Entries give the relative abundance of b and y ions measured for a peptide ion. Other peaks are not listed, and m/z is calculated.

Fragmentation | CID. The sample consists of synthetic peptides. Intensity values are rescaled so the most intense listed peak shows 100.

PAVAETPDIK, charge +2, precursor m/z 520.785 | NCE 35
169.097	28	b2
260.197	50	y2
268.166	28	b3
339.203	14	b4
375.224	1	y3
436.740	3	y8++
468.245	12	b5
472.277	15	y4
569.293	17	b6
573.324	33	y5
666.346	2	b7
702.367	39	y6
773.404	100	y7
781.373	79	b8
872.472	93	y8
894.457	7	b9
943.509	19	y9

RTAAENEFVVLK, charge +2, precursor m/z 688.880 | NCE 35
260.197	17	y2
329.193	1	b3
359.265	18	y3
386.683	5	b7++
400.230	2	b4
458.334	6	y4
460.217	19	b8++
509.751	33	b9++
529.273	11	b5
559.285	9	b10++
605.402	12	y5
615.828	2	b11++
643.316	4	b6
734.445	2	y6
772.358	35	b7
848.488	6	y7
919.427	41	b8
1018.495	85	b9
1048.567	1	y9
1117.564	100	b10
1119.604	5	y10
1220.652	5	y11
1230.648	51	b11

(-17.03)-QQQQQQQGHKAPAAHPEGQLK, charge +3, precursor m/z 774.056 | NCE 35
240.098	9	b2
260.197	1	y2
287.663	2	y5++
368.156	22	b3
445.277	12	y4
475.756	3	y9++
496.215	13	b4
524.283	34	y10++
559.801	18	y11++
574.320	7	y5
601.787	8	b10++
623.849	17	y12++
624.274	28	b5
637.305	66	b11++
671.372	100	y6
685.832	7	b12++
692.378	15	y13++
720.889	56	y14++
752.332	71	b6
756.869	38	b14++
784.918	3	y15++
808.431	19	y7
825.398	97	b15++
848.948	6	y16++
873.925	1	b16++
879.468	7	y8
880.391	14	b7
912.977	16	y17++
937.412	5	b8
938.446	29	b17++
950.505	8	y9
966.957	1	b18++
977.006	3	y18++
1030.986	20	b19++
1041.035	3	y19++
1047.558	95	y10
1074.471	14	b9
1087.528	35	b20++
1118.595	10	y11
1202.566	2	b10
1246.690	2	y12
1273.603	9	b11
1440.771	1	y14
1441.693	2	b13

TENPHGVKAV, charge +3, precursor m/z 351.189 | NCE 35
189.123	3	y2
231.098	41	b2
290.130	8	b5++
305.687	99	y6++
317.218	3	y3
318.640	5	b6++
345.140	80	b3
354.214	2	y7++
411.235	100	y8++
432.222	2	b8++
467.741	5	b9++
473.308	10	y5
475.756	82	y9++
610.367	3	y6
707.420	1	y7

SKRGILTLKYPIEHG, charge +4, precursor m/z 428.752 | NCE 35
213.098	8	y2
215.132	2	b4++
216.134	1	b2
271.674	5	b5++
276.642	66	y5++
319.512	2	y8+++
328.216	12	b6++
333.222	13	b9+++
342.141	7	y3
353.194	4	y9+++
358.174	42	y6++
372.235	13	b3
378.740	49	b7++
387.577	100	b10+++
390.889	2	y10+++
419.927	13	b11+++
422.222	6	y7++
435.282	11	b8++
455.225	14	y4
457.622	2	b12+++
478.764	7	y8++
499.329	45	b9++
499.624	27	y13+++
500.636	16	b13+++
529.287	28	y9++
542.341	12	b5
546.323	12	b14+++
552.278	69	y5
580.861	45	b10++
585.830	12	y10++
629.388	1	b11++
655.425	5	b6
685.930	2	b12++
715.341	10	y6
869.557	8	b8

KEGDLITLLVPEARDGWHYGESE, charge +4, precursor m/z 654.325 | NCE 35
435.750	2	b8++
492.292	6	b9++
511.552	12	y13+++
541.826	13	b10++
543.277	4	b5
544.574	4	y14+++
619.964	2	y16+++
757.409	4	b7
766.824	100	y13++
768.443	26	b14++
794.069	2	b21+++
816.358	27	y14++
823.080	4	b22+++
870.493	4	b8
872.900	25	y15++
929.442	4	y16++
979.966	5	y17++
983.577	4	b9
1082.646	1	b10

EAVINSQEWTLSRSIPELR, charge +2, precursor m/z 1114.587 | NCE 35
417.246	1	y3
514.298	38	y4
614.314	1	b6
627.382	12	y5
714.414	25	y6
742.373	3	b7
743.904	3	y12++
757.884	8	b13++
801.400	3	b14++
807.934	4	y13++
851.450	11	y14++
857.942	2	b15++
870.516	2	y7
871.416	5	b8
908.471	6	y15++
957.548	5	y8
965.013	4	y16++
970.989	2	b17++
1014.547	10	y17++
1027.531	2	b18++
1050.066	100	y18++
1057.495	2	b9
1070.632	12	y9
1171.679	6	y10
1271.627	1	b11
1357.759	17	y11
1358.659	8	b12
1486.801	2	y12
1514.760	14	b13
1601.792	7	b14
1714.876	37	b15
1811.929	2	b16
1940.971	60	b17

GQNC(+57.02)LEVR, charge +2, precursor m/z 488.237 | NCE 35
175.119	16	y1
186.087	24	b2
258.661	2	y4++
274.187	40	y2
300.130	6	b3
338.676	2	y5++
395.697	27	y6++
403.230	59	y3
460.161	20	b4
516.314	28	y4
573.245	10	b5
676.345	41	y5
702.288	11	b6
790.388	100	y6
801.356	18	b7